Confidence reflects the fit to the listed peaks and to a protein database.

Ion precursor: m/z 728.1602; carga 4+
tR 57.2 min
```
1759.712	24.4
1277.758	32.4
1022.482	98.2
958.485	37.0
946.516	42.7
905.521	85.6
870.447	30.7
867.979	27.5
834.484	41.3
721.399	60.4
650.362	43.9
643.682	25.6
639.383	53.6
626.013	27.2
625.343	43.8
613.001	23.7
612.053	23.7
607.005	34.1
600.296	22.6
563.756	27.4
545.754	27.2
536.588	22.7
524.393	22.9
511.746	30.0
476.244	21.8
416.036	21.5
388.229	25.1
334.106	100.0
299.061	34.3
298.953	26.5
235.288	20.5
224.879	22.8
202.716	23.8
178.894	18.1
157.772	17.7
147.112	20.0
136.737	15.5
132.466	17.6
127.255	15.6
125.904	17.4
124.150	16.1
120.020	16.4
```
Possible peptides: {"RGVLKPGVELVEPTSGNTGIALAYVAAAR": "strong"}
Mods: none
Matched intensity: 28%
Backbone bonds with an ion: 7 of 28
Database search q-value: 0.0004
Neutral mass: 2908.612 Da
Order not fixed by the main ion series: R1-E12, P13-G19, Y24-V25, A26-R29
Peak annotations: y9 = 905.52, y7 = 721.40, b12²⁺ = 639.38, y6 = 650.36, b19²⁺ = 946.52, y8 = 834.48, b12 = 1277.76, y4 = 388.23

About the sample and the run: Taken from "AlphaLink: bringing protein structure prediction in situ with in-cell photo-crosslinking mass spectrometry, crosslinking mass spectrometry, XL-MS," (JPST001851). The sample material stems from Escherichia coli. The sample: run type: fraction series; strain: K12; material: cells; treatment: photo-leucine labelling and in-cell UV crosslinking; dose: 0.75 mM photo-leucine; time: 22 h growth; medium: M9 minimal medium with 0.2% glucose; extract: membrane fraction, crosslinked peptides enriched by SCX and SEC; fraction: SCX20_SEC10. Cleavage enzyme: trypsin. Acquisition instrument: Orbitrap Fusion Lumos.